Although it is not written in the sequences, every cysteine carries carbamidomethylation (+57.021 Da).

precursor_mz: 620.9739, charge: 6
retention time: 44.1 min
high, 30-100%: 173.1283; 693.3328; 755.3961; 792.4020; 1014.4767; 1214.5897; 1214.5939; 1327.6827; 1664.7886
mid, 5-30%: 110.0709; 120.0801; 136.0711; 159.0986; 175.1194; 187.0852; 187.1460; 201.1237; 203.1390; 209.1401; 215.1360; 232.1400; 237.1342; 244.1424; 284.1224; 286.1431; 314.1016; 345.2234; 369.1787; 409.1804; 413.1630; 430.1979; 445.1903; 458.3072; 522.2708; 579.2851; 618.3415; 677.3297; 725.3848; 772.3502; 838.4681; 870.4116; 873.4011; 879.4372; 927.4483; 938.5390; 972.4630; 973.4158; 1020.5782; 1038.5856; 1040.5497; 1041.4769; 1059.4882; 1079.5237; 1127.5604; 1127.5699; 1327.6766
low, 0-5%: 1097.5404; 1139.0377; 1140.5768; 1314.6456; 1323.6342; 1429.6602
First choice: HVGDLGNVTADKDGVADVSIEDSVISLSGDHCIIGR
Match confidence: almost certain
Modifications: only the fixed ones | Chemical formula: C155H254N46O58S | Explained intensity: 61% | Bond coverage: 21 of 35 | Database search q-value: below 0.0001 | Source protein: Superoxide dismutase [Cu-Zn] (SOD1, P00441) | Protein's organism: Homo sapiens
Annotation: 175.1194 is y(1), 232.1400 is y(2), 345.2234 is y(3), 458.3072 is y(4), 618.3415 is y(5), 755.3961 is y(6), 870.4116 is y(7), 927.4483 is y(8), 1014.4767 is y(9), 1127.5604 is y(10), 1214.5939 is y(11), 1327.6766 is y(12), 879.4372 is y(16)++, 237.1342 is b(2), 409.1804 is b(4), 522.2708 is b(5), 579.2851 is b(6), 693.3328 is b(7), 792.4020 is b(8), 1079.5237 is b(11), 1664.7886 is b(17), 1139.0377 is b(23)-H2O++, 209.1401 is a(2), 173.1283 is internal-VT-CO, 201.1237 is internal-VT, 445.1903 is internal-SIED, 110.0709 is H immonium

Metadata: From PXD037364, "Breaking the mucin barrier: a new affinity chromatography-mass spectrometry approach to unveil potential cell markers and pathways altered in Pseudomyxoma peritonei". Species in the dataset: Homo sapiens and Trypanosoma cruzi cruzi. Cleavage enzyme: trypsin. The data come from TripleTOF 6600.